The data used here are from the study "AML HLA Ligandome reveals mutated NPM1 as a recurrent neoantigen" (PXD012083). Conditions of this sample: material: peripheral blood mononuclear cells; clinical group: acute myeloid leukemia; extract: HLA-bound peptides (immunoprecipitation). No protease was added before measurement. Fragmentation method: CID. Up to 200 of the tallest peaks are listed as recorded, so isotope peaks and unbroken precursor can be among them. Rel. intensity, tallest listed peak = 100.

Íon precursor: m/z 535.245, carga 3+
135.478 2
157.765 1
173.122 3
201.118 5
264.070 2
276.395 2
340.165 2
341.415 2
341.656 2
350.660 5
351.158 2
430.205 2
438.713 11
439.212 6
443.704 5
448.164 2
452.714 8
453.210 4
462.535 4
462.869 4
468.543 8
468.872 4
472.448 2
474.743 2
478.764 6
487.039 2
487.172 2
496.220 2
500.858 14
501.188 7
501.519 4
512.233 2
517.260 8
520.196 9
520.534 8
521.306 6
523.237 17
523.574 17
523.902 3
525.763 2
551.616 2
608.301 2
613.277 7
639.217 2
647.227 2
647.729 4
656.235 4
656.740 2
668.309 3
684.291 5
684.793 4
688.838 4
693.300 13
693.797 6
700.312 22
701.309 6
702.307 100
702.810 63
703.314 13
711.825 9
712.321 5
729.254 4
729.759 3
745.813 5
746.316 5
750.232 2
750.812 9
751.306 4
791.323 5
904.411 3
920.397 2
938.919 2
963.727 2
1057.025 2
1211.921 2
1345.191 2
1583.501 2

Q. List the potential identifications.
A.
#1 LSPRDDGYSTKDSY (0.99)

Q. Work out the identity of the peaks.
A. y6-H2O^2 341.66, y6^2 350.66, y6^2 iso1 351.16, b8-H2O^2 443.70, b8^2 452.71, b9^2 496.22, y4 512.23, y5 613.28, b12^2 668.31, y12-H2O^2 693.30, y12-H2O^2 iso1 693.80, y6 700.31, y12^2 702.31, y12^2 iso1 702.81, y12^2 iso2 703.31, b13^2 711.83, b13^2 iso1 712.32, y13^2 745.81, y13^2 iso1 746.32, b8 904.41, y8 920.40

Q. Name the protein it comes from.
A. RNA-binding motif protein, X chromosome (RBMX, P38159), residues 207 to 220 (not unique: other genes encoding it, 1).

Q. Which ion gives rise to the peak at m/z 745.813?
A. The identity of the m/z 745.813 peak is y13^2: the last 13 residues (SPRDDGYSTKDSY), charge 2+.

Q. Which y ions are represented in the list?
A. y4, y5, y6, y8, y12 and y13.

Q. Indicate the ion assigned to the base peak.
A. The peak at m/z 702.307 comes from y12^2, that is, the last 12 residues (PRDDGYSTKDSY), charge 2+.